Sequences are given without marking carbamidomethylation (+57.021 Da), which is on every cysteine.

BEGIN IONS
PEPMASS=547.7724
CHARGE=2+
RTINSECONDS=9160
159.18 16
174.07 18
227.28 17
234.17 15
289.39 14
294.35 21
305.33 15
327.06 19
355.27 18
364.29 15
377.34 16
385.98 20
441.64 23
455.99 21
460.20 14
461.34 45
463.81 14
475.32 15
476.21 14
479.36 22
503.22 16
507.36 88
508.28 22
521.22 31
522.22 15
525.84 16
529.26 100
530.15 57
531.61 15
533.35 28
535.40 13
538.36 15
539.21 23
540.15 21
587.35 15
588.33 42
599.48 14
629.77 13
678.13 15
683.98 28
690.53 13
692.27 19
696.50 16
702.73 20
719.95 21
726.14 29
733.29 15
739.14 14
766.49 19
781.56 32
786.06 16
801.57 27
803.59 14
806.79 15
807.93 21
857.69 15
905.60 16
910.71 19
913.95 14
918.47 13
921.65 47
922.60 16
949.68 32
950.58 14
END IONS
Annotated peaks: y2 +FK = 294.35, y4 +NV = 507.36, y6 +WL = 806.79, y7 +D = 921.65, y7(2+) = 461.34, b1 +(ac)-M = 174.07, b2 +D = 289.39, b3 +W = 475.32, b4 +L = 588.33, b6 +NV = 801.57, p-H2O(2+) = 539.21, imm W = 159.18, y4 isotope = 508.28, y7 isotope = 922.60
Sequence: (ac)-MDWLNVFK
Reliability: 0.99
PTMs: acetylation on the N-terminus
Elemental formula: C52H75N11O13S
Monoisotopic mass: 1093.5267 Da
Intensity explained: 29%
Bond coverage: 5 of 7
From protein: Isoform 2 of SH2/SH3 adapter protein NCK1 (NCK1, P16333-2)

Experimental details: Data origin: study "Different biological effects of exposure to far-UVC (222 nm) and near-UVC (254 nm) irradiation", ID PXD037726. Origin (species): Homo sapiens. Experimental condition: strain: reconstructed human skin (full-thickness, in vitro); material: epidermis; treatment: unirradiated control; time: 0 hour. Cleavage enzyme: trypsin. Measured on LTQ Orbitrap Velos (CID). Fragment masses are of low resolution, good to about 0.5 m/z.